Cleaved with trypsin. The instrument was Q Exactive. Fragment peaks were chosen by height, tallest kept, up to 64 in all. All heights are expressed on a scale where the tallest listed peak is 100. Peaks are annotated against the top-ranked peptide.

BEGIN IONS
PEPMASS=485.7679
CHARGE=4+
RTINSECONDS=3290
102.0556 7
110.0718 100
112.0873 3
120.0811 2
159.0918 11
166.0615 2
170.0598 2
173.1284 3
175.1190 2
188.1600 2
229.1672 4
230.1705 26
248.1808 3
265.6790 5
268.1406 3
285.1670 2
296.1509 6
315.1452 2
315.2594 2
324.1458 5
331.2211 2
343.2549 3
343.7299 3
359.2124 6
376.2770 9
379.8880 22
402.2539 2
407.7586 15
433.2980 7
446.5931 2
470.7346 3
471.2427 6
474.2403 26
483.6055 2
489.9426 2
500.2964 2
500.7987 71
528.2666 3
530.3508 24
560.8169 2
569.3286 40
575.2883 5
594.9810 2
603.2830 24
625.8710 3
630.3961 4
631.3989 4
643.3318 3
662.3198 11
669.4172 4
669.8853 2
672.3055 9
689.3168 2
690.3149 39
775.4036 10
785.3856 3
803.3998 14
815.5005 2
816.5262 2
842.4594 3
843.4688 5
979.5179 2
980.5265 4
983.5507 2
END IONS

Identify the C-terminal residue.
Lysine, symbol K.

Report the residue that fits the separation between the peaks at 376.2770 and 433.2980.
The peaks are 57.0210 apart, matching glycine (G) with residue mass 57.0215.

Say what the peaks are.
376.2770 is y1 +K(tmt), 433.2980 is y2 +G, 530.3508 is y3 +P, 265.6790 is y3 2+, 343.7299 is y4 2+ +R, 407.7586 is y5 2+ +Q, 500.7987 is y6 2+ +W, 569.3286 is y7 2+ +H, 379.8880 is y7 3+, 625.8710 is y8 2+ +I, 446.5931 is y9 3+ +S, 359.2124 is b1 +(tmt)-E, 474.2403 is b2 +D, 603.2830 is b3 +E, 690.3149 is b4 +S, 803.3998 is b5 +I, 470.7346 is b6 2+ +H, 560.8169 is y7-NH3 2+, 672.3055 is b4-H2O, 785.3856 is b5-H2O, 331.2211 is a1, 575.2883 is a3, 662.3198 is a4, 775.4036 is a5, 285.1670 is internal QR, 296.1509 is internal HW-CO, 315.1452 is internal WQ, 324.1458 is internal HW, 102.0556 is Imm-E, 110.0718 is Imm-H, 112.0873 is Imm-R-NH3, 159.0918 is Imm-W, 230.1705 is intact tag

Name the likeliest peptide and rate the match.
(tmt)-EDESIHWQRPGK(tmt), firm, 99%